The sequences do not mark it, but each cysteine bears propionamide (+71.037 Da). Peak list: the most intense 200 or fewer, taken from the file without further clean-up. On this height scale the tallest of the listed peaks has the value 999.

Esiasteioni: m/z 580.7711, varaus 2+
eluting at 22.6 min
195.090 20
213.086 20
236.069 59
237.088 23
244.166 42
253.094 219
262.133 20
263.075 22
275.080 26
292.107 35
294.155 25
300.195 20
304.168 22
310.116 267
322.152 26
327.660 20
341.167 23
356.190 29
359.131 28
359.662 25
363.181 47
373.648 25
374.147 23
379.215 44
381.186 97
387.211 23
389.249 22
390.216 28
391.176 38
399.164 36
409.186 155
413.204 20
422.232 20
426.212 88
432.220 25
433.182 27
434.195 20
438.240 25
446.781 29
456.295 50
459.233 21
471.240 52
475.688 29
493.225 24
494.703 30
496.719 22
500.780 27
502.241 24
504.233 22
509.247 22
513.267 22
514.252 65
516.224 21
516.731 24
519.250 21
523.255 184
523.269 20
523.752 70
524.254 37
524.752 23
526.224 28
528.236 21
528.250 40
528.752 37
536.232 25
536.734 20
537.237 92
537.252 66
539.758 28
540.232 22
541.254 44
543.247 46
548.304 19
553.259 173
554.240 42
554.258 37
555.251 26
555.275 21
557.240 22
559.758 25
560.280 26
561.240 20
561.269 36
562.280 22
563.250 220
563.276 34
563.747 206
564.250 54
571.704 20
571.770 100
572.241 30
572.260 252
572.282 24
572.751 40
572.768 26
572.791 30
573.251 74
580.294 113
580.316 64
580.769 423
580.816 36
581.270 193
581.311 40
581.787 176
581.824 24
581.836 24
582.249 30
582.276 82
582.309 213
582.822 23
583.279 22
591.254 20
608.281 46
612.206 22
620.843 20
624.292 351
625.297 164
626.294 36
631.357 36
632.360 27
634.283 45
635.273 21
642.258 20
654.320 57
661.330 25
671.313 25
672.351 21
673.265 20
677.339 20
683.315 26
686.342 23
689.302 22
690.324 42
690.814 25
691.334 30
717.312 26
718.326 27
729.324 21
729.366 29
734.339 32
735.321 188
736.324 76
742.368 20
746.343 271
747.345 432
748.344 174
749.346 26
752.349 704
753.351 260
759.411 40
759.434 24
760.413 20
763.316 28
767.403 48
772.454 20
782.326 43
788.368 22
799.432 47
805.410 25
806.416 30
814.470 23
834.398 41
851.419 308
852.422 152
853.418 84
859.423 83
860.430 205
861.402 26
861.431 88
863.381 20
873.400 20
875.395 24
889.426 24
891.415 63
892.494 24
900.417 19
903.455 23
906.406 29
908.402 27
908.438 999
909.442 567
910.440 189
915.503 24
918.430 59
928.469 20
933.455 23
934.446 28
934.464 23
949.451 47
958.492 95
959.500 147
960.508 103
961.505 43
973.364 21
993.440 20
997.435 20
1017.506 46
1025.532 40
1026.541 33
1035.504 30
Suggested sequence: DHGVQACFGR
Probability correct: 99%
Modified residues: only the fixed ones
Calculated monoisotopic mass: 1159.5193 Da
Precursor error: +7.2 ppm
Explained intensity: 50%
Cleavages seen: 7 of 9
Protein match: Guanine nucleotide-binding protein G(i) subunit alpha-2 (GNAI2, P04899)
Protein positions: 134-143
Observed mass: 1159.528 Da
Specificity: one end was not made by the enzyme
Residues the ladder does not order: F8-R10
Assignments:
int HG	195.090
b2	253.094
b3-H2O	292.107
int HGV	294.155
b3	310.116
int QAC	374.147
y3	379.215
a4	381.186
b4-H2O	391.176
b4	409.186
y7(2+)	426.212
a5	509.247
y9(2+)	523.255
y9(2+) 13C	523.752
y9(2+) 13C2	524.254
y9(2+) 13C3	524.752
y4-NH3	536.232
b5	537.237
y4	553.259
y4 13C	554.258
precursor-H2O(2+)	571.770
precursor-NH3(2+)	572.260
precursor(2+)	580.769
precursor(2+) 13C	581.270
b6-NH3	591.254
b6	608.281
y5	624.292
y5 13C	625.297
y6-NH3	735.321
y6-NH3 13C	736.324
y6	752.349
y6 13C	753.351
b7	782.326
y7-NH3	834.398
y7	851.419
y7 13C	852.422
y7 13C2	853.418
y8-NH3	891.415
y8	908.438
y8 13C	909.442
y8 13C2	910.440

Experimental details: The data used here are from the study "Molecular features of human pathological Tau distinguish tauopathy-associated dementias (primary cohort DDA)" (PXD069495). This sample is of Homo sapiens origin. Sample conditions: material: cerebral cortex; clinical group: Alzheimer disease; extract: sarkosyl-insoluble fraction. Protein cleavage by trypsin. Spectra from timsTOF Pro.